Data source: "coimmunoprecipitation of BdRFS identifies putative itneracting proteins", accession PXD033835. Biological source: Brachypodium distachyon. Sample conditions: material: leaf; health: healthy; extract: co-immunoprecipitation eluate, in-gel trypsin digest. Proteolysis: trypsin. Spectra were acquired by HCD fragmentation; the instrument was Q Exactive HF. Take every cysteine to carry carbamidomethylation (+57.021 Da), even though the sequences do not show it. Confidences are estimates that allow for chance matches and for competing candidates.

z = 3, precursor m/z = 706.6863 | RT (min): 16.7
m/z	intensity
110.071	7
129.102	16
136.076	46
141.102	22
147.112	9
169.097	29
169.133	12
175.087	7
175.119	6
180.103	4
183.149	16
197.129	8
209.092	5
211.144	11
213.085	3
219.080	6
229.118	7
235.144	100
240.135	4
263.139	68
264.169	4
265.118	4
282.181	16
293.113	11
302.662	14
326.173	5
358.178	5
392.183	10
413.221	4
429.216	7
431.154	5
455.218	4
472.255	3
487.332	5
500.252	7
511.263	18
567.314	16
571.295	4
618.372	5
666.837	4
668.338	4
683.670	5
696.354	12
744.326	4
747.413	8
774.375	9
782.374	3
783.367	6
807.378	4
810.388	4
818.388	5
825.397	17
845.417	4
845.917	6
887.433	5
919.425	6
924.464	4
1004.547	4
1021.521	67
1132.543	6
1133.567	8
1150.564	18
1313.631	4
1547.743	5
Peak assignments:
129.102 y1-H2O
141.102 a2
147.112 y1
169.097 b2
264.169 b3-H2O
282.181 b3
429.216 b4
472.255 a5
487.332 y4
500.252 b5
571.295 b6
618.372 y5
668.338 b7
747.413 y6
774.375 y12^2
783.367 b8
845.417 y14^2
845.917 y14^2 13C
1004.547 y8
1547.743 y12
Best hit: APLM[Oxidation]AAPDW[Oxidation]EEKEMALRK
Certainty: high
Competing matches: -
Modified residues: oxidation on M4 and oxidation on W9 | Calculated monoisotopic mass: 2117.0285 Da | Matched intensity: 23% | Protein's organism: Brachypodium distachyon | Stretches of unproven order: A1-P2, W9-E10, E11-K12, A15-R17
Looks chimeric with: VYEPVEEGSYIK (2+), giving b2 263.139, y5 567.314, y6 696.354, y7 825.397, y8 924.464, y9 1021.521, y10 1150.564